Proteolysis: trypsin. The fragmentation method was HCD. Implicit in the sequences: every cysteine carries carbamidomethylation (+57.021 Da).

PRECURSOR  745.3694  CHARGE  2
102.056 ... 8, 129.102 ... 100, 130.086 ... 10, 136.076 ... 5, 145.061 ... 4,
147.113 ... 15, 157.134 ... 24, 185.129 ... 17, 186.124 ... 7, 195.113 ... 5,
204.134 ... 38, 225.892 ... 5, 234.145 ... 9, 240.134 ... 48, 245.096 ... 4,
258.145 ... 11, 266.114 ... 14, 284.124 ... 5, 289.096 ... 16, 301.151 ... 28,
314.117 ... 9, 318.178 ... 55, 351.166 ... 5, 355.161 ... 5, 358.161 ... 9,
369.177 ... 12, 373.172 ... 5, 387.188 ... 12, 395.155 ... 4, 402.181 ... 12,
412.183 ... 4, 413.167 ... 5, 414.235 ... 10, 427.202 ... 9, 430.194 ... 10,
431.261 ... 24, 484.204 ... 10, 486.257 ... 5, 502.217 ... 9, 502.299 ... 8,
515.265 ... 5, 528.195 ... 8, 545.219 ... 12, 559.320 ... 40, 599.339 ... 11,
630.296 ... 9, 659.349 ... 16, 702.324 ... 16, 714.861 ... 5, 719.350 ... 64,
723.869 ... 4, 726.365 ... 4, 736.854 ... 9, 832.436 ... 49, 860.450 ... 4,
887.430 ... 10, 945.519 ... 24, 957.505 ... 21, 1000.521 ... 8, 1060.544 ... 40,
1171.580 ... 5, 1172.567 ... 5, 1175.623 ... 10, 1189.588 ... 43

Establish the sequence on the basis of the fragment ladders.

Neutral mass 1488.724 Da (precursor m/z 745.3694, 2+).

y series (read from the C-terminus; start 19.018, water plus a proton):
y1 147.113: +128.095 = K
y2 204.134: +57.021 = G
y3 318.178: +114.044 = N
y4 431.261: +113.083 = L/I
y5 502.299: +71.038 = A
y6 559.320: +57.021 = G
y7 719.350: +160.030 = C(+57.02)
y8 832.436: +113.086 = L/I
y9 945.519: +113.083 = L/I
y10 1060.544: +115.025 = D
y11 1189.588: +129.044 = E
Going from the last y ion to the whole peptide (MH+): 300.14 = a gap that this step does not resolve

b ladder, starting at 1.007 for a proton, read from the N-terminus:
b 301.151: +300.144 = a gap that this step does not resolve
b 430.194: +129.043 = E
b 545.219: +115.025 = D
b 1172.567: +627.348 = a gap that this step does not resolve
From the final b ion to the whole peptide (MH+ minus water): 299.15 = possibly L/I + W (order not shown)

What the steps support is [gap 300.144]EDLLCGALNGK; they leave the rest open. I and L are not distinguished.

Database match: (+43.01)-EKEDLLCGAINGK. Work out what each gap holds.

(+43.01)-EK weighs 300.143, for the gap of 300.144.
The whole peptide comes to 1488.724 Da, against 1488.724 measured.

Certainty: 90%
Explained peaks: 129.102 y1-H2O, 719.350 y7, 318.178 y3, 832.436 y8, 240.134 internal KE-H2O, 1189.588 y11, 559.320 y6, 1060.544 y10, 204.134 y2, 301.151 b2, 945.519 y9, 431.261 y4, 157.134 internal AI-CO, 185.129 internal AI, 289.096 internal CGA, 702.324 y7-NH3, 659.349 y12++, 147.113 y1, 545.219 b4, 402.181 internal LCGA, 258.145 internal KE, 130.086 y1-NH3, 430.194 b3, 414.235 y4-NH3, 736.854 precursor-NH3++, 358.161 internal EDL, 502.299 y5, 528.195 b4-NH3, 102.056 immonium E, 186.124 y2-H2O, 373.172 internal KED, 486.257 internal KEDL, 413.167 b3-NH3, 284.124 b2-NH3, 355.161 internal KED-H2O, 1171.580 y11-H2O, 1172.567 b10, 145.061 a1, 412.183 b3-H2O